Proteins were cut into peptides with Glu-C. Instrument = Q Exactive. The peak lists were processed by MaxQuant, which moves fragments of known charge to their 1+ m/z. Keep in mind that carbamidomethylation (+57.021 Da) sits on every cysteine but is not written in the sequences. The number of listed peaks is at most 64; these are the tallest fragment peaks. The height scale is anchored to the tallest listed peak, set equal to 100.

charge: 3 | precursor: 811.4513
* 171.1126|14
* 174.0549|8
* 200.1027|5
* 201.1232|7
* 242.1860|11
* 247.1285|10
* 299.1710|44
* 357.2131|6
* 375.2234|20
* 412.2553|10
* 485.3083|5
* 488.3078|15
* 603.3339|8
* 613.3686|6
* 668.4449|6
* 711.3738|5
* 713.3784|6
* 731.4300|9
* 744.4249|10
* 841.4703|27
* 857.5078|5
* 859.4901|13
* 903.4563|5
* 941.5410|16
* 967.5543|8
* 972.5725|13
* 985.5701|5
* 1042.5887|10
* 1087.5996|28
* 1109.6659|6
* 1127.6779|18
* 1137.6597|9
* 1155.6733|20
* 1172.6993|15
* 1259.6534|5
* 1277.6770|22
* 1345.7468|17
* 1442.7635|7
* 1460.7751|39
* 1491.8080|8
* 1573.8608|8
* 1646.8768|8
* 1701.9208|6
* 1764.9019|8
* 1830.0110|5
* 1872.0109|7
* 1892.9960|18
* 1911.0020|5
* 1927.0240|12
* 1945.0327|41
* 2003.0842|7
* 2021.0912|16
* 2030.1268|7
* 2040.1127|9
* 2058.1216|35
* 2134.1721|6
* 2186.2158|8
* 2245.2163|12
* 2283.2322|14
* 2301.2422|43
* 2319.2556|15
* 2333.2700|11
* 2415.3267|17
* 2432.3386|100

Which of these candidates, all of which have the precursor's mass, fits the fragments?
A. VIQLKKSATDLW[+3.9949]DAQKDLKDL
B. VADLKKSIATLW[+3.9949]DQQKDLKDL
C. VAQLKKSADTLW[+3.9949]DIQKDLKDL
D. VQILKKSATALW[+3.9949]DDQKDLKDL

C, peptide VAQLKKSADTLW[+3.9949]DIQKDLKDL. Looking at matched b and y ions, we get 15 for A, 15 for B, 31 for C and 15 for D.

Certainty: 90%
Ion assignments: 247.1285: y2, 375.2234: y3, 488.3078: y4, 603.3339: y5, 731.4300: y6, 859.4901: y7, 972.5725: y8, 1087.5996: y9, 1277.6770: y10, 1491.8080: y12, 1764.9019: y15, 1892.9960: y16, 2021.0912: y17, 2134.1721: y18, 2333.2700: y20, 171.1126: b2, 299.1710: b3, 412.2553: b4, 668.4449: b6, 941.5410: b9, 1042.5887: b10, 1155.6733: b11, 1345.7468: b12, 1460.7751: b13, 1573.8608: b14, 1701.9208: b15, 1830.0110: b16, 1945.0327: b17, 2058.1216: b18, 2186.2158: b19, 2301.2422: b20, 357.2131: y3-H2O, 841.4703: y7-H2O, 1259.6534: y10-H2O, 2003.0842: y17-H2O, 2245.2163: y19-NH3, 1137.6597: b11-H2O, 1442.7635: b13-H2O, 1927.0240: b17-H2O, 2040.1127: b18-H2O, 2283.2322: b20-H2O, 1127.6779: a11, 2030.1268: a18, 2432.3386: p, 200.1027: int(AQ), 242.1860: int(LK), 485.3083: int(KDLK)